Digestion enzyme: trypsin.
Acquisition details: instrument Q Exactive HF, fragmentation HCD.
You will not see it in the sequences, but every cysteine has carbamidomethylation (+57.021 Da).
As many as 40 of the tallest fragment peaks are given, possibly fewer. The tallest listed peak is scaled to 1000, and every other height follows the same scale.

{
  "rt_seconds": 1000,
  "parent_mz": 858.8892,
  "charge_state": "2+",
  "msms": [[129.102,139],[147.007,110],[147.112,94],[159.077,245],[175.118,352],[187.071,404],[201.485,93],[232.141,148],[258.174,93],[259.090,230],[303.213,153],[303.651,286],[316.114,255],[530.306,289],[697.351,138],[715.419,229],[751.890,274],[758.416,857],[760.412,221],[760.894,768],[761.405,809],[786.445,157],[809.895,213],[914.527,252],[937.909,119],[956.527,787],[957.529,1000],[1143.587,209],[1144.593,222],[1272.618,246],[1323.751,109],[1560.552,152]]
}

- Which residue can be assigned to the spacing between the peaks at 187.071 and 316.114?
  The difference is 129.043, which corresponds to glutamate (E), residue mass 129.043.

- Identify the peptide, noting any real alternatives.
  DAEEEGGDQAGQNIRK 0.99

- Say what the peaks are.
  y1-H2O 129.102; y1 147.112; a2 159.077; b2 187.071; y2 303.213; b3 316.114; y6 715.419; y7 786.445; y8 914.527; y11 1143.587; y11 isotope 1144.593; y12 1272.618